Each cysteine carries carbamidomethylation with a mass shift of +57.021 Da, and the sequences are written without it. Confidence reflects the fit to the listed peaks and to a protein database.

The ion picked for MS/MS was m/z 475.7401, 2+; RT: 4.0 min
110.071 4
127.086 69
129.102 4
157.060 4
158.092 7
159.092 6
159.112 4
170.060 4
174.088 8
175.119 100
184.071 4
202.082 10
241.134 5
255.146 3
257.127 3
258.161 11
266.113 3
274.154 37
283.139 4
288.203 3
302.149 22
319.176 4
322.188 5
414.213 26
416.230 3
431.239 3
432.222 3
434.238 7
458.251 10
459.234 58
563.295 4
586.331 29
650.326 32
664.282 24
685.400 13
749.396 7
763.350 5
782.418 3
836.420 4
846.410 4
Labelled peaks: 175.119 is y1; 288.203 is y2; 563.295 is y4; 650.326 is y5; 749.396 is y6; 836.420 is y7; 202.082 is b2; 158.092 is y1-NH3; 586.331 is y5-CH4SO; 685.400 is y6-CH4SO; 184.071 is b2-H2O; 283.139 is b3-H2O; 174.088 is a2
What it could be:
1. NSVSQM(ox)LR (0.99)
Matched intensity: 40%
Bonds covered: 6 of 7
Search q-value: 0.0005
Precursor neutral mass: 949.466 Da

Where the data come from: Digestion: trypsin. Recorded on Orbitrap Fusion Lumos.